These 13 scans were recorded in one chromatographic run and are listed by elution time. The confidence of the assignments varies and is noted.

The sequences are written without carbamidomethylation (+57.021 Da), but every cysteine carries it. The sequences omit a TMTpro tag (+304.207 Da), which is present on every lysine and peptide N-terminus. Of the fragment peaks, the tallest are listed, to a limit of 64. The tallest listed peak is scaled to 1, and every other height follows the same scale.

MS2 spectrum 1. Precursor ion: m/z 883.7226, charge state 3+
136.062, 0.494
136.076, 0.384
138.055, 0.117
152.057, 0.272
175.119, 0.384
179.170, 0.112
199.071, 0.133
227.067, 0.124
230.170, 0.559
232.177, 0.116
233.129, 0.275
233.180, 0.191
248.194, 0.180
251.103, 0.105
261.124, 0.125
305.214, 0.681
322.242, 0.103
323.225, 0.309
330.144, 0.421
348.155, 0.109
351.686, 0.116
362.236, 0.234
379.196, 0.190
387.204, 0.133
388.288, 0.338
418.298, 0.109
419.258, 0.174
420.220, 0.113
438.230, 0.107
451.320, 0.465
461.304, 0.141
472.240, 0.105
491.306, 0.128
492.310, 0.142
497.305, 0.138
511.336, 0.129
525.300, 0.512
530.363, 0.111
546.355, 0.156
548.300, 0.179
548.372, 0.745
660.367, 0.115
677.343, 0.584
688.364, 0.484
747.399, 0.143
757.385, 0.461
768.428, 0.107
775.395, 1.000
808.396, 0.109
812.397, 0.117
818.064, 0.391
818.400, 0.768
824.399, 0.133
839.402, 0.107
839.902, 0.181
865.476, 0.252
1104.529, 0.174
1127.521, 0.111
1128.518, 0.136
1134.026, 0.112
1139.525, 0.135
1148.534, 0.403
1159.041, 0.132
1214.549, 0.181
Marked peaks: 775.395 [b4], 305.214 [tag ion], 525.300 [b2], 688.364 [b3], 757.385 [b4-H2O], 330.144 [int(YSP-H2O)], 136.076 [imm. Y], 175.119 [y1], 362.236 [b1], 1104.529 [b7-H3PO4], 747.399 [a4], 497.305 [a2], 387.204 [y8-H3PO4²⁺], 351.686 [y7-H3PO4²⁺], 660.367 [a3], 420.220 [y4], 348.155 [int(YSP)]
Possible sequences: {"GYYSPYS[Phospho]VSGSGSTAGS[Phospho]RTGSR selected as M+1": 0.20, "GYYSPYSVSGSGS[Phospho]TAGS[Phospho]RTGSR selected as M+1": 0.05, "GYYSPYSVSGS[Phospho]GSTAGS[Phospho]RTGSR selected as M+1": 0.05, "GYYSPYSVS[Phospho]GSGSTAGS[Phospho]RTGSR selected as M+1": 0.05, "other": 0.65}
The fragments leave the site open.

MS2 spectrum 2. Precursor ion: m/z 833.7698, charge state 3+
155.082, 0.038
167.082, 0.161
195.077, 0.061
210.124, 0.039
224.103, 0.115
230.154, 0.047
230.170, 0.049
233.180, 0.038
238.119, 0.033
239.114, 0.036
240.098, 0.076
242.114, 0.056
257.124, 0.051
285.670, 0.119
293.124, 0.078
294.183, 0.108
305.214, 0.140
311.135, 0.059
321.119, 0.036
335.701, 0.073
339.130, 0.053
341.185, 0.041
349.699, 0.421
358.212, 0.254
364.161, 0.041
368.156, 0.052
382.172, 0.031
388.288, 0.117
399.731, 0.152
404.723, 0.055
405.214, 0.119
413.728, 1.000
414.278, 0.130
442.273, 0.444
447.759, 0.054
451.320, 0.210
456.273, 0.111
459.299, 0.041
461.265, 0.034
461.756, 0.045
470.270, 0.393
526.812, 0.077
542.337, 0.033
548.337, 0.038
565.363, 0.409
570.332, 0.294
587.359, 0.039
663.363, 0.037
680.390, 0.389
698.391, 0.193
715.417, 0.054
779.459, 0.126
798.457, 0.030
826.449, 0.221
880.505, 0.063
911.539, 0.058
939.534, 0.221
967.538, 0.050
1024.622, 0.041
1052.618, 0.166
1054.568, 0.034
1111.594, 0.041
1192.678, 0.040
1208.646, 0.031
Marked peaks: 442.273 [b1], 565.363 [y2], 451.320 [y1], 305.214 [tag ion], 414.278 [a1], 461.756 [y5²⁺], 548.337 [y2-NH3]
Possible sequences: {"HLTHCQSRHNEEVNK selected as M+2": 0.25, "HLTHCQSRHN[Deamidated]EEVNK selected as M+1": 0.10, "HLTHCQ[Deamidated]SRHNEEVNK selected as M+1": 0.05, "other": 0.60}
Deamidation and a 13C precursor both add about 1 Da.

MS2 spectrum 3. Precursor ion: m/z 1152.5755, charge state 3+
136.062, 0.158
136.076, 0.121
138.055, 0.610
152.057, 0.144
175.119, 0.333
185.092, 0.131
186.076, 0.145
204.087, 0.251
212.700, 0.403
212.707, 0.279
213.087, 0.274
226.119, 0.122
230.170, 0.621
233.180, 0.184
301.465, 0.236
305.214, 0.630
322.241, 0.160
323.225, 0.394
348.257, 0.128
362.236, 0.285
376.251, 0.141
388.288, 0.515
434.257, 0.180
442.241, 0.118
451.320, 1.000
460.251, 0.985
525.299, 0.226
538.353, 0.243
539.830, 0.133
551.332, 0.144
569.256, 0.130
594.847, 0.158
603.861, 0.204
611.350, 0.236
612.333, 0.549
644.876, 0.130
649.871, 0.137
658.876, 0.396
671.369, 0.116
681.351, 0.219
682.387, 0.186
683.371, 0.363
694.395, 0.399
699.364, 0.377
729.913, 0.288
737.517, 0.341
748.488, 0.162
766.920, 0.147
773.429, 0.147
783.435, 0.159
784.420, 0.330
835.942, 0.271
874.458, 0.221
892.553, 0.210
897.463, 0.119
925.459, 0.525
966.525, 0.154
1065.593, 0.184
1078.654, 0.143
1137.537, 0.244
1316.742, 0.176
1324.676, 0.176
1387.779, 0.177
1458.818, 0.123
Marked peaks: 305.214 [tag ion], 612.333 [b3], 925.459 [b6], 699.364 [b4], 175.119 [y1], 362.236 [b1], 1137.537 [b8], 525.299 [b2], 681.351 [b4-H2O], 136.076 [imm. Y], 897.463 [a6], 671.369 [a4]
Possible sequences: {"GYSSPEPDIQDSSGSEAQSVKPS[Phospho]TRR selected as M+2": 0.20, "GYSSPEPDIQDS[Phospho]SGSEAQSVKPSTRR selected as M+2": 0.15, "GYSSPEPDIQDSSGSEAQS[Phospho]VKPSTRR selected as M+2": 0.15, "GYSSPEPDIQDSSGSEAQSVKPST[Phospho]RR selected as M+2": 0.15, "other": 0.35}
The fragments leave the site open.

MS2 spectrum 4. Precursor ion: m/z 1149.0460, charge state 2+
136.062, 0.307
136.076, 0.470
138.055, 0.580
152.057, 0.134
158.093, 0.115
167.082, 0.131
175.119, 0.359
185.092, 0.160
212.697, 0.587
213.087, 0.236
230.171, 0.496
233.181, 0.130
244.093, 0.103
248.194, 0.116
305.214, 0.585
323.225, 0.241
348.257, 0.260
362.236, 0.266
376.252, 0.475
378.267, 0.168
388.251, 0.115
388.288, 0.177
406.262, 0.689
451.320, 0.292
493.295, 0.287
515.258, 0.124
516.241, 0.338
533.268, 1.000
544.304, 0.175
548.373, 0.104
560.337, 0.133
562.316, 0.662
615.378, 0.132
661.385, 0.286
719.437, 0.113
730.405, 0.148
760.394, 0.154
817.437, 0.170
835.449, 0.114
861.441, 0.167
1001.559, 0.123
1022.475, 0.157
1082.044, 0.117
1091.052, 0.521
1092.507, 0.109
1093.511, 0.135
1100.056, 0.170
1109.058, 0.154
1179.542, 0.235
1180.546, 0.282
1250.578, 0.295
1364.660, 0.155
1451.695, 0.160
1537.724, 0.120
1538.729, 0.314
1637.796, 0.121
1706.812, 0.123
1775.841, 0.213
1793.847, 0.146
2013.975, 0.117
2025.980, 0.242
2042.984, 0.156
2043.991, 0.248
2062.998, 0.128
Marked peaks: 533.268 [y5], 406.262 [b1], 562.316 [b3-H3PO4], 305.214 [tag ion], 175.119 [y1], 516.241 [y5-NH3], 1538.729 [y16 iso1], 1250.578 [y13], 493.295 [b2], 661.385 [b4-H3PO4], 1180.546 [y12 iso1], 1179.542 [y12], 378.267 [a1], 861.441 [y9], 760.394 [y8], 1093.511 [y11 iso1], 515.258 [y5-H2O], 1537.724 [y16], 158.093 [y1-NH3], 835.449 [b6-H3PO4], 1092.507 [y11]
Possible sequences: {"TSS[Phospho]VSSLASACTGGIPSSSR selected as M+1": 0.95}
Intensity explained: 41%

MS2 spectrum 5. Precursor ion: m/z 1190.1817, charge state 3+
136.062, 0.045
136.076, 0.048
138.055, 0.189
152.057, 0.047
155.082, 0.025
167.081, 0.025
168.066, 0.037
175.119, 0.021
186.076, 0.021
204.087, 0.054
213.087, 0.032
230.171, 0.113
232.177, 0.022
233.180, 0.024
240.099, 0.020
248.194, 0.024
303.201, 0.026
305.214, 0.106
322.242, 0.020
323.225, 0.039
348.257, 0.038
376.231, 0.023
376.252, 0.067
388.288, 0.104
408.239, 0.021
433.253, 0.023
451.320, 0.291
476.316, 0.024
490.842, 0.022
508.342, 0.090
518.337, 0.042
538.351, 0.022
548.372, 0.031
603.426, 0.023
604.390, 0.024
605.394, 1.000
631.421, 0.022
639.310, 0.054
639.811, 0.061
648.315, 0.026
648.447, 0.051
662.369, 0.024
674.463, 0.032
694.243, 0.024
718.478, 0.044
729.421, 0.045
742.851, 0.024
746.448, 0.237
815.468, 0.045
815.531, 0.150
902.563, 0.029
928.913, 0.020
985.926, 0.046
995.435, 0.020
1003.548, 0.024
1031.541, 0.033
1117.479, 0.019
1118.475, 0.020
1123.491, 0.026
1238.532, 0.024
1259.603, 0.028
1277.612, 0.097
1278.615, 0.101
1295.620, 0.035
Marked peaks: 605.394 [y3], 451.320 [y1], 746.448 [b4], 815.531 [y5], 305.214 [tag ion], 1278.615 [b9-H2O iso1], 1277.612 [b9-H2O], 508.342 [y2], 639.811 [b9-H2O²⁺ iso1], 639.310 [b9-H2O²⁺], 136.076 [imm. Y], 729.421 [b4-NH3], 815.468 [b5-H2O], 718.478 [y4], 518.337 [b2], 1295.620 [b9], 1031.541 [b7-H2O], 902.563 [y6], 303.201 [y3²⁺], 648.315 [b9²⁺], 155.082 [int(PG)], 603.426 [a3], 631.421 [b3], 408.239 [b5-H2O²⁺]
Possible sequences: {"GRLDSSEMDHS[Phospho]EN[Deamidated]EDY[Phospho]TM[Oxidation]SSPLPGK selected as M+1": 0.20, "GRLDS[Phospho]SEMDHS[Phospho]ENEDYTM[Oxidation]SSPLPGK selected as M+2": 0.15, "GRLDS[Phospho]SEMDHSENEDYTM[Oxidation]S[Phospho]SPLPGK selected as M+2": 0.10, "GRLDS[Phospho]SEMDHSENEDY[Phospho]TM[Oxidation]SSPLPGK selected as M+2": 0.05, "other": 0.50}

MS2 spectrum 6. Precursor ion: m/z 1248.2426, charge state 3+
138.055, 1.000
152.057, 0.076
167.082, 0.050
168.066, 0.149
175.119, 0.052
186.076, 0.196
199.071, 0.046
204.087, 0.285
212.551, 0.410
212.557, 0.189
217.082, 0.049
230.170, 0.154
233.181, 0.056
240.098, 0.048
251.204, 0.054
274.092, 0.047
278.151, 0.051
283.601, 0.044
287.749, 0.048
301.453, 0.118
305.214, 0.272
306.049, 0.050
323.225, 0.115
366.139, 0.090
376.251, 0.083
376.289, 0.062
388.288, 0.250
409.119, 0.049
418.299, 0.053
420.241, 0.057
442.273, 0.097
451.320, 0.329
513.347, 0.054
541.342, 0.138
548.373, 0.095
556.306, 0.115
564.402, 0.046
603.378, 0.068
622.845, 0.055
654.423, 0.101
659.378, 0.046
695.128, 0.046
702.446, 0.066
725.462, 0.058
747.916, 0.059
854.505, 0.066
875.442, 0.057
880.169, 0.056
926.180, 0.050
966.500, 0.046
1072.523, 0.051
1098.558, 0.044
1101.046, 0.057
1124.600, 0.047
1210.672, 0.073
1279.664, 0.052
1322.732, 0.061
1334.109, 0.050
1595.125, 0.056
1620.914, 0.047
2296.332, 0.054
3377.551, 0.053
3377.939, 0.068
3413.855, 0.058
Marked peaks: 451.320 [y1], 305.214 [tag ion], 541.342 [b2], 556.306 [b7²⁺], 654.423 [b3], 442.273 [b1], 1210.672 [b8], 854.505 [b5], 725.462 [b4], 513.347 [a2], 1098.558 [y7]
Possible sequences: {"HVIAEQEVM[Oxidation]ET[Phospho]NQVES[Phospho]IEPSENETSK selected as M+1": 0.30, "HVIAEQEVM[Oxidation]ETNQVESIEPS[Phospho]ENETS[Phospho]K selected as M+1": 0.20, "HVIAEQEVM[Oxidation]ETNQVESIEPSENET[Phospho]S[Phospho]K selected as M+1": 0.10, "HVIAEQEVM[Oxidation]ETNQVES[Phospho]IEPS[Phospho]ENETSK selected as M+1": 0.05, "other": 0.35}
The fragments leave the site open.

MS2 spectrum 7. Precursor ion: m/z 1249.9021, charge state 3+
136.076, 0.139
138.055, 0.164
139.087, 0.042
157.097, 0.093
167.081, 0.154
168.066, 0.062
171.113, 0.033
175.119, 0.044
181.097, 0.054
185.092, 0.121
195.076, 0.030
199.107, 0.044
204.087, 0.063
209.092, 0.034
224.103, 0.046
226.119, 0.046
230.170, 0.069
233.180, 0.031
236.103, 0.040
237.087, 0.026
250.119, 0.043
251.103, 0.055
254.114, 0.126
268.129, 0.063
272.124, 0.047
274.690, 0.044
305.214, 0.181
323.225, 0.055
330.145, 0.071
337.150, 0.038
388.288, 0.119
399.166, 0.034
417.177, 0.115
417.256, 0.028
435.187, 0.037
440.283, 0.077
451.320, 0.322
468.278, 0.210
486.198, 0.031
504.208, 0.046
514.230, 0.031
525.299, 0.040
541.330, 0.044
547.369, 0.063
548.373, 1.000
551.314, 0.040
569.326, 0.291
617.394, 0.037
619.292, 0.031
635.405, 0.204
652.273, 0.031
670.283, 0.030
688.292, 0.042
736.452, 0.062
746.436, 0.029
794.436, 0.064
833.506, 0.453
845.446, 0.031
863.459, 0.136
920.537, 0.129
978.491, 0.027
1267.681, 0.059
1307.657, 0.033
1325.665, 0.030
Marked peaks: 548.373 [y2], 833.506 [y5], 451.320 [y1], 569.326 [b2], 468.278 [b1], 635.405 [y3], 305.214 [tag ion], 167.081 [int(SP-H2O)], 136.076 [imm. Y], 863.459 [b5-H2O], 920.537 [y6], 254.114 [int(PSS-H2O)], 185.092 [int(SP)], 157.097 [int(SP-CO)], 440.283 [a1], 794.436 [b4], 736.452 [y4], 1267.681 [y9], 251.103 [int(SY)], 181.097 [int(TP-H2O)], 272.124 [int(PSS)], 226.119 [int(PQ)], 541.330 [a2], 199.107 [int(TP)], 274.690 [y2²⁺], 551.314 [b2-H2O], 435.187 [int(SPSY)], 617.394 [y3-H2O], 171.113 [int(TP-CO)], 1325.665 [b9-H3PO4], 417.256 [y5²⁺]
Possible sequences: {"YTPQSPT[Phospho]YTPSSPSYS[Phospho]PSSPSYSPTSPK selected as M+1": 0.15, "YTPQS[Phospho]PTY[Phospho]TPSSPSYSPSSPSYSPTSPK selected as M+1": 0.15, "YTPQSPT[Phospho]YTPSSPSYSPSS[Phospho]PSYSPTSPK selected as M+1": 0.15, "YTPQSPT[Phospho]YTPSS[Phospho]PSYSPSSPSYSPTSPK selected as M+1": 0.10, "other": 0.45}
The fragments leave the site open.

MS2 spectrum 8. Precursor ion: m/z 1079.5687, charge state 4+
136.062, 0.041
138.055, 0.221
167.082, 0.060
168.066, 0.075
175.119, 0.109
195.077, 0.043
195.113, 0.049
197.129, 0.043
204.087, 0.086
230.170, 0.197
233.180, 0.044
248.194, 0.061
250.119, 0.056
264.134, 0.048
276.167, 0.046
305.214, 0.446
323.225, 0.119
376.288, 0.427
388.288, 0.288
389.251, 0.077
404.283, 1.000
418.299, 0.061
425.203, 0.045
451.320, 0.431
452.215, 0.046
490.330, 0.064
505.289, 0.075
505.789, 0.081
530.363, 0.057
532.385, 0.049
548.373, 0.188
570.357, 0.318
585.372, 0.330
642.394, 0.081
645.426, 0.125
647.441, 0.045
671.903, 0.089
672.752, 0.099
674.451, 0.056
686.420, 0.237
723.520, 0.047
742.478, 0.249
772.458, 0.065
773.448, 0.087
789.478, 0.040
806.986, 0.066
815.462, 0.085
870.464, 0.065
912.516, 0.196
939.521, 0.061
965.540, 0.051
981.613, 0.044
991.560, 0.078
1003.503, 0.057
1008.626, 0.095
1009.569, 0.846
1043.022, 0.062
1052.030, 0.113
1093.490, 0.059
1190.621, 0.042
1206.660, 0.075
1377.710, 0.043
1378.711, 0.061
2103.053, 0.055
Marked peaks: 404.283 [b1], 1009.569 [y9], 305.214 [tag ion], 376.288 [a1], 585.372 [y5], 570.357 [b3-H3PO4], 686.420 [y6], 912.516 [y8], 175.119 [y1], 1008.626 [b11-H3PO4²⁺], 671.903 [b7-H3PO4²⁺], 773.448 [int(PKQD)], 815.462 [y7], 505.789 [y9²⁺ iso1], 991.560 [y9-H2O], 389.251 [y3], 505.289 [y9²⁺], 490.330 [int(GK)], 1378.711 [y13-H3PO4 iso1], 530.363 [int(PK)], 674.451 [int(AIGK)], 195.113 [int(PP)], 276.167 [y2], 425.203 [int(PPET)], 1377.710 [y13-H3PO4], 197.129 [int(PV)]
Possible sequences: {"VPS[Phospho]PKQDAIGKPPPSSTSAGNQS[Phospho]PPETPVLTR selected as M+2": 0.80, "other": 0.20}

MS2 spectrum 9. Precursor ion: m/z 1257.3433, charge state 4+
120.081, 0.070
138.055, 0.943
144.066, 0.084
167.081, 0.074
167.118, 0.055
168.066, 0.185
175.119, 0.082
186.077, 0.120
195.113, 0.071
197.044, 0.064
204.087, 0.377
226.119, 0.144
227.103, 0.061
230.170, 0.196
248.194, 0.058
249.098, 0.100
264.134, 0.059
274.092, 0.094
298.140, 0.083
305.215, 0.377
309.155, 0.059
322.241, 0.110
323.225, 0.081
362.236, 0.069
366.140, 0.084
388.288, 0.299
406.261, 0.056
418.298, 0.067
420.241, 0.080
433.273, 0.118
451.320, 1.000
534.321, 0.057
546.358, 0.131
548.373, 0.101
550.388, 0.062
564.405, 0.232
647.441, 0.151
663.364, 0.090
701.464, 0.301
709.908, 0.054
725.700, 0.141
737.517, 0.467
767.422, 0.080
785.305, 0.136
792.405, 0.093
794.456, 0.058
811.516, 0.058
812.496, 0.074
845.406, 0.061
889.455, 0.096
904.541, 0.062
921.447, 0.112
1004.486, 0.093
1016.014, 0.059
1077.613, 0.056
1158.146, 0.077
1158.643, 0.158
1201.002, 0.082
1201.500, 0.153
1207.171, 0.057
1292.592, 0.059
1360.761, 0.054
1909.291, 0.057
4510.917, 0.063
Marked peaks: 451.320 [y1], 305.215 [tag ion], 701.464 [y3], 564.405 [y2], 433.273 [b2], 921.447 [b6], 792.405 [b5], 663.364 [b4], 812.496 [y4-NH3], 362.236 [b1], 1292.592 [b9], 1016.014 [y14²⁺], 811.516 [y4-H2O], 534.321 [b3], 1077.613 [y6-NH3], 709.908 [y9-NH3²⁺]
Possible sequences: {"GATEEEQQDS[Phospho]GSEPRGDEDDIPLGPQSNVS[Phospho]LLDQHQHLK selected as M+2": 0.20, "GATEEEQQDS[Phospho]GSEPRGDEDDIPLGPQS[Phospho]NVSLLDQHQHLK selected as M+2": 0.20, "GATEEEQQDSGS[Phospho]EPRGDEDDIPLGPQSNVS[Phospho]LLDQHQHLK selected as M+2": 0.20, "GATEEEQQDSGS[Phospho]EPRGDEDDIPLGPQS[Phospho]NVSLLDQHQHLK selected as M+2": 0.15, "other": 0.25}
The fragments leave the site open.

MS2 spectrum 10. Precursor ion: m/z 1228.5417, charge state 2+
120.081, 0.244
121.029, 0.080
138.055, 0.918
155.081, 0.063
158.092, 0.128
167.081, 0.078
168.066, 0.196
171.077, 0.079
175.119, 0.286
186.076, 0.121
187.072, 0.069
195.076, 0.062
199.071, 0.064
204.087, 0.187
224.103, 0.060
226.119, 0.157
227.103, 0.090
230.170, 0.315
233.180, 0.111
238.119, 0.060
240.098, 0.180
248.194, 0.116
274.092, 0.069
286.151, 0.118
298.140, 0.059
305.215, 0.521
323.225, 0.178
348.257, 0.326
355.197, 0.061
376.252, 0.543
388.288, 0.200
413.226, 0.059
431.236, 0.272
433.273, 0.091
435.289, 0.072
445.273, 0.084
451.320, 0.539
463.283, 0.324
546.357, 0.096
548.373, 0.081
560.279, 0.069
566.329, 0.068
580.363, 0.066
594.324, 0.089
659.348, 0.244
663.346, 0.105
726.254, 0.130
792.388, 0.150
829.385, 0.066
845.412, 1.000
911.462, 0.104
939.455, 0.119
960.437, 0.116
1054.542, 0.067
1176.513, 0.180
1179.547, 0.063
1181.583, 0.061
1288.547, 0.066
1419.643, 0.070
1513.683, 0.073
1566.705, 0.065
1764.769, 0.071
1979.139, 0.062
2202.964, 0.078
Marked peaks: 845.412 [y7], 376.252 [b1], 305.215 [tag ion], 348.257 [a1], 463.283 [b2], 175.119 [y1], 431.236 [y3], 120.081 [imm. F], 659.348 [y5], 1176.513 [y10], 792.388 [b5-H3PO4], 158.092 [y1-NH3], 939.455 [b6-H3PO4], 286.151 [y2-NH3], 960.437 [y8], 663.346 [b4-H3PO4], 594.324 [b3], 445.273 [b2-H2O], 435.289 [a2], 187.072 [int(GE)], 560.279 [y4], 566.329 [a3], 1181.583 [b8-H3PO4], 413.226 [y3-H2O]
Possible sequences: {"ASMS[Phospho]EFLESEDGEVEQQR selected as M+1": 0.99}
Intensity explained: 50%

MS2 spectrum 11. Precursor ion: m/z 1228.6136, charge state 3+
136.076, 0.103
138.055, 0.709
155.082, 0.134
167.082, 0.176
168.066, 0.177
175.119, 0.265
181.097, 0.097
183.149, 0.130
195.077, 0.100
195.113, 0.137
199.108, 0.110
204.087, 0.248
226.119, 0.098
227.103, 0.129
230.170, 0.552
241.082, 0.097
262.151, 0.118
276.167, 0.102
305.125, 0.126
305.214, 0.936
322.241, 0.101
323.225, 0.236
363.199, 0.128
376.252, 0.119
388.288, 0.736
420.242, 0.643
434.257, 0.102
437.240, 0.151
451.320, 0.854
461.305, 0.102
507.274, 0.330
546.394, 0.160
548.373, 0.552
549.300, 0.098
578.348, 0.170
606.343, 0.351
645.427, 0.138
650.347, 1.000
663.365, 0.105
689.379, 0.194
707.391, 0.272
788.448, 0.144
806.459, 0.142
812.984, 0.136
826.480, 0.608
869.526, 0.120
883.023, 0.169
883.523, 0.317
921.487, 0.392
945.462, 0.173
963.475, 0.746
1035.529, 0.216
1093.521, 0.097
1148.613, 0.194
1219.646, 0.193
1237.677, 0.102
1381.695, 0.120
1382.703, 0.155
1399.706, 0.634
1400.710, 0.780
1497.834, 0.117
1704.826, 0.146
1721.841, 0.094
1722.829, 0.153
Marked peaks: 650.347 [y6], 305.214 [tag ion], 1400.710 [y13 iso1], 963.475 [y9], 420.242 [b1], 1399.706 [y13], 826.480 [b10²⁺], 921.487 [b6], 606.343 [b3], 507.274 [b2], 883.523 [b11²⁺ iso1], 707.391 [b4], 175.119 [y1], 1035.529 [b7], 1148.613 [b8], 689.379 [b4-H2O], 1219.646 [b9], 945.462 [y9-H2O], 578.348 [a3], 883.023 [b11²⁺], 546.394 [int(KL)], 1382.703 [y13-H2O iso1], 437.240 [int(PPLE)], 788.448 [b5-H2O], 806.459 [b5], 195.113 [int(PP)], 227.103 [int(EP)], 363.199 [y3], 1381.695 [y13-H2O], 262.151 [y2], 199.108 [int(PT)], 549.300 [y5], 181.097 [int(PT-H2O)]
Possible sequences: {"DSVTVDNLAKLPSS[Phospho]S[Phospho]PPLEPTDTSVTSR selected as M+2": 0.45, "DSVTVDNLAKLPS[Phospho]SS[Phospho]PPLEPTDTSVTSR selected as M+2": 0.45, "DSVTVDNLAKLPS[Phospho]S[Phospho]SPPLEPTDTSVTSR selected as M+2": 0.10}
The fragments leave the site open.

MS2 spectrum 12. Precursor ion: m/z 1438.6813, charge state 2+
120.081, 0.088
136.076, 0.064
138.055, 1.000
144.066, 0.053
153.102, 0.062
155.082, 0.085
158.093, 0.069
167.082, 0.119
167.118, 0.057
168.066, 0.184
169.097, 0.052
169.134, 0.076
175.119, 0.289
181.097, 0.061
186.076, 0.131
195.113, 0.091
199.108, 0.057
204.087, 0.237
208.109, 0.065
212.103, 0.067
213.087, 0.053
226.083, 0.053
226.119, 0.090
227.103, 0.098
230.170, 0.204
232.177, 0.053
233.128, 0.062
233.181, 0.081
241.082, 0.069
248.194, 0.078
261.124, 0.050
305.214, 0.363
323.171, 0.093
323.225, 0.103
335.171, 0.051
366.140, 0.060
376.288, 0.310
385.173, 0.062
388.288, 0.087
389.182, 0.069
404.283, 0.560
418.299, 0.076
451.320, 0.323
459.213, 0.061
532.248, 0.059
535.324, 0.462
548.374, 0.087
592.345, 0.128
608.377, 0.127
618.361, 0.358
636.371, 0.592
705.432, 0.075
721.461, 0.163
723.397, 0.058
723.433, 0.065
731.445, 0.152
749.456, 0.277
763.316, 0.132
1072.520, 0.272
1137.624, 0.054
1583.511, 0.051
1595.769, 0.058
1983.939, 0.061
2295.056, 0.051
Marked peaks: 636.371 [b3], 404.283 [b1], 535.324 [b2], 305.214 [tag ion], 618.361 [b3-H2O], 376.288 [a1], 175.119 [y1], 749.456 [b4], 1072.520 [y10], 721.461 [a4], 731.445 [b4-H2O], 763.316 [y7], 608.377 [a3], 226.119 [int(QP)], 158.093 [y1-NH3], 389.182 [int(PYQ)], 136.076 [imm. Y], 233.128 [int(PY-CO)], 532.248 [y5], 1137.624 [b7], 169.097 [int(PA)], 261.124 [int(PY)]
Possible sequences: {"VMTIPYQPM[Oxidation]PASS[Phospho]PVICAGGQDR selected as M+1": 0.75, "VMTIPYQPM[Oxidation]PAS[Phospho]SPVICAGGQDR selected as M+1": 0.15, "other": 0.10}
The fragments leave the site open.

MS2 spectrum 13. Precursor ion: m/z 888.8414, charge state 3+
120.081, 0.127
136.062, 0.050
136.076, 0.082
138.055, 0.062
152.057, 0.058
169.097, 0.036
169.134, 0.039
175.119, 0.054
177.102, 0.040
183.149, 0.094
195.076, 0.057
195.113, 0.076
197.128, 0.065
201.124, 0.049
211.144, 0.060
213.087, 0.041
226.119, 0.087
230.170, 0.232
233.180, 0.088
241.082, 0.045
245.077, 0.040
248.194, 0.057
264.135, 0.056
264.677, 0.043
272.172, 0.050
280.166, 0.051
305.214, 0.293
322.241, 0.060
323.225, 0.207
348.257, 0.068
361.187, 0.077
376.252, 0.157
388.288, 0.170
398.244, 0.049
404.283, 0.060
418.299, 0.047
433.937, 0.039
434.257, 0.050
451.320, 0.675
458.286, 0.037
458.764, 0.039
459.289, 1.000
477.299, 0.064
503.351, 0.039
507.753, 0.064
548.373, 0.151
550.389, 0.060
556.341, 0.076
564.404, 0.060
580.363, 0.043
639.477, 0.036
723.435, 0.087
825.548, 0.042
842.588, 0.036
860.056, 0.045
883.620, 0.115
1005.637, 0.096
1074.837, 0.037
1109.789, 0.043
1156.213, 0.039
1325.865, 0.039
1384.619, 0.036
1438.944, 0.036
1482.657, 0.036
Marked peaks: 459.289 [b2-H3PO4], 451.320 [y1], 305.214 [tag ion], 376.252 [b1], 883.620 [y2], 556.341 [b3-H3PO4], 348.257 [a1], 1109.789 [y4], 1325.865 [y6], 1438.944 [y7]
Possible sequences: {"AT[Phospho]PPPS[Phospho]PLLSELLKK selected as M+1": 0.99}
Intensity explained: 41%

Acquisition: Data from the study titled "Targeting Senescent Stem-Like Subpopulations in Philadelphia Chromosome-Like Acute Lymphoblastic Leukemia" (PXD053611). This one is from Mus musculus. Recorded for this sample: run type: fraction series; material: leukemia cells from xenograft; health: CRLF2-rearranged Ph-like B-cell acute lymphoblastic leukemia; treatment: ruxolitinib in vivo; extract: TiO2 phosphopeptide enrichment; mixed channels: ruxolitinib 0, 3, 7, 28, 56 days in two xenograft models; fraction: 14. Enzyme: trypsin. Spectra were recorded on Q Exactive HF using HCD fragmentation.